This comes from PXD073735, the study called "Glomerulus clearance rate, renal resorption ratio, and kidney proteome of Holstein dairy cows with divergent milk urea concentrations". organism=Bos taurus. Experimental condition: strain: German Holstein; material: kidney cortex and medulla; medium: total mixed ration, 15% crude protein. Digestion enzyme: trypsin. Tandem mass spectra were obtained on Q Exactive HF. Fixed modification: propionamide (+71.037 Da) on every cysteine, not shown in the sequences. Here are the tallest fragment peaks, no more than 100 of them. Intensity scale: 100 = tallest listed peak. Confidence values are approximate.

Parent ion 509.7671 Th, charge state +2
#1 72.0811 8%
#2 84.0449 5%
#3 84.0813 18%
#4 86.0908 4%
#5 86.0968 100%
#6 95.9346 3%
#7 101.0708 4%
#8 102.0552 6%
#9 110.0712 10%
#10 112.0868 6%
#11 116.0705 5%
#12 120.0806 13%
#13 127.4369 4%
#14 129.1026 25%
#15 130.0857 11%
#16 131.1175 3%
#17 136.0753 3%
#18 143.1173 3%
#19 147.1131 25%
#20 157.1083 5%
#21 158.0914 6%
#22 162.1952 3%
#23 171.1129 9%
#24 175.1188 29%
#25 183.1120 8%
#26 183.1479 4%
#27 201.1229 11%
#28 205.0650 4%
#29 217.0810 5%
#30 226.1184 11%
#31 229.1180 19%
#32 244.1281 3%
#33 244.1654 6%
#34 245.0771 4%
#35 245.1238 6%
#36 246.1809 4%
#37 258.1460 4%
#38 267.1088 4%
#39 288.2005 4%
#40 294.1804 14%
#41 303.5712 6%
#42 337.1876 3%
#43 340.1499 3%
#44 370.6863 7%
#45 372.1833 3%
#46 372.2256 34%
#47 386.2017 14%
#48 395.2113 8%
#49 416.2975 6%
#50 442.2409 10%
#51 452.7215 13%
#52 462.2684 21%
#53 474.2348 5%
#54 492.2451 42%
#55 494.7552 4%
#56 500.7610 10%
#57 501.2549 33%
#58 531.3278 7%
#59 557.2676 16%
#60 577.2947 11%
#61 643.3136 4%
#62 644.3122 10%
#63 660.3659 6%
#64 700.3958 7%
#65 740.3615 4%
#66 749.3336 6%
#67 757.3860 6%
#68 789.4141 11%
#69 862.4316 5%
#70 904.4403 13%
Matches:
1) RLGDDSLSR (firm)
Monoisotopic mass: 1017.5203 Da; Error: -0.7 ppm; Explained intensity: 37%; Bonds covered: 5 of 8; Source protein: Eukaryotic translation initiation factor 3 subunit A (EIF3A, A0AAA9S6A7); Order taken from the database: L2-D4, S6-L7
Peak annotations:
86.10 immonium L/I
112.09 immonium R-NH3
157.11 y1-H2O
158.09 y1-NH3
175.12 y1
245.12 y2-NH3
370.69 b7-NH3^2
442.24 b4
462.27 y4
500.76 p-H2O^2
501.25 p-NH3^2
557.27 b5
577.29 y5
740.36 b7-NH3
757.39 b7
862.43 y8